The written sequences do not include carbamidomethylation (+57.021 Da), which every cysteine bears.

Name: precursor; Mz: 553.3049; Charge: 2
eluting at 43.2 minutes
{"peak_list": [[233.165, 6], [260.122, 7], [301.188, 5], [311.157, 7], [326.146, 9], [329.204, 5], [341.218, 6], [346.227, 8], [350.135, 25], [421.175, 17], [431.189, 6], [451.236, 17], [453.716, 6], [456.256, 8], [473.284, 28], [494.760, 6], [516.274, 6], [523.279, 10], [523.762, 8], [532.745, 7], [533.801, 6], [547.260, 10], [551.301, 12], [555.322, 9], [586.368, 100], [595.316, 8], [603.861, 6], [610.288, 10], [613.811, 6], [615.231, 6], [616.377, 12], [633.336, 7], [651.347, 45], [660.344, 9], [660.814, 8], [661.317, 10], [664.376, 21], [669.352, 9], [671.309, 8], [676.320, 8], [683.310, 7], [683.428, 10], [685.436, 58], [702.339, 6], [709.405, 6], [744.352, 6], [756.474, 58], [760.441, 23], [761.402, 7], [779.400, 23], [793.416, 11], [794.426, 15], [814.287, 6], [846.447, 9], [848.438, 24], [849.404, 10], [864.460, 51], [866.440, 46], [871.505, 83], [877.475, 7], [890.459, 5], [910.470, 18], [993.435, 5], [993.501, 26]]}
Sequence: AYDAVIQGIR
Probability: 0.99
Elemental formula: C49H80N14O15
Calculated monoisotopic mass: 1104.5928 Da
Explained intensity: 38%
Bonds covered: 5 of 9
Precursor neutral mass: 1104.595 Da
Order not shown by the fragments: A1-Y2, Q7-R10
Fragment ions: 341.218 is internal-VIQ, 350.135 is b3, 421.175 is b4, 456.256 is y4-NH3, 473.284 is y4, 586.368 is y5, 685.436 is y6, 744.352 is b7-NH3, 756.474 is y7, 871.505 is y8

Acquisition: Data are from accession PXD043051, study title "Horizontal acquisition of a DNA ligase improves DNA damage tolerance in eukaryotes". Sample source (organism): Adineta vaga. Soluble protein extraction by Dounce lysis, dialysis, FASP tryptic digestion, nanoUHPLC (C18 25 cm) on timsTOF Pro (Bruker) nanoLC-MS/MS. Recorded for this sample: material: whole animal soluble protein extract. The peptides come from proteins digested with trypsin. MS/MS acquired on timsTOF Pro.